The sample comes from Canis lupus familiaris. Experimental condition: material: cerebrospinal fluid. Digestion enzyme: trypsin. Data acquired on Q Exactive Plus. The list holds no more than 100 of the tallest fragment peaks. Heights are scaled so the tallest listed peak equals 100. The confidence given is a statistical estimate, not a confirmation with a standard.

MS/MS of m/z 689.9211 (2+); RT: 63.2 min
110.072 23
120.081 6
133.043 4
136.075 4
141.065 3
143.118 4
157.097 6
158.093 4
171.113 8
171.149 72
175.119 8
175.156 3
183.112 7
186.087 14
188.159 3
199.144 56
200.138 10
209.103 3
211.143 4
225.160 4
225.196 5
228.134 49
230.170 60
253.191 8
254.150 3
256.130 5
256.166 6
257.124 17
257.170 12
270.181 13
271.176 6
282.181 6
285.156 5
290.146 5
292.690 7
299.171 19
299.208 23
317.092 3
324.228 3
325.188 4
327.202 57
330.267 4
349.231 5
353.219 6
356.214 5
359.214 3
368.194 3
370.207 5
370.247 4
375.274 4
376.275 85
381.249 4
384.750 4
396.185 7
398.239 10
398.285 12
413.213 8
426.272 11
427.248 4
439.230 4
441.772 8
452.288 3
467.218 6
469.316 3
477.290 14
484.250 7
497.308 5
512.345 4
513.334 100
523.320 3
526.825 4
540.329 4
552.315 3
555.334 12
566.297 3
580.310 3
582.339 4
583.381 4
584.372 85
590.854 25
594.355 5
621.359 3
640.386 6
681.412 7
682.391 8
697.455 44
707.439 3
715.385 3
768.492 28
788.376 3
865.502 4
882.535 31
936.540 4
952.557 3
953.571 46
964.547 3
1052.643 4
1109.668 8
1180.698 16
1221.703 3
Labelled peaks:
110.072 → immonium H
143.118 → internal VA-CO
157.097 → internal GV
158.093 → internal AN-CO
171.113 → internal VA
171.149 → a2
186.087 → internal AN
199.144 → b2
209.103 → internal AH
228.134 → internal VAG
230.170 → whole tag
256.166 → internal ALA
257.124 → internal ANA
270.181 → b3
285.156 → internal VAN
299.171 → internal NAL
299.208 → a4
327.202 → b4
370.207 → internal ANAL
376.275 → y1
426.272 → b5
441.772 → y6++
469.316 → a6
477.290 → y7++
497.308 → b6
513.334 → y2
526.825 → y8++
555.334 → y9++
582.339 → y10-NH3++
584.372 → y3
590.854 → y10++
640.386 → y11++
681.412 → p-NH3++
682.391 → b8
697.455 → y4
768.492 → y5
865.502 → y6-NH3
882.535 → y6
936.540 → y7-NH3
953.571 → y7
1052.643 → y8
1109.668 → y9
1180.698 → y10
Suggested sequence: VVAGVANALAHK(tmt)
Confidence: 0.99
Monoisotopic mass: 1377.8295 Da; Matched intensity: 78%; Bond coverage: 11 of 11; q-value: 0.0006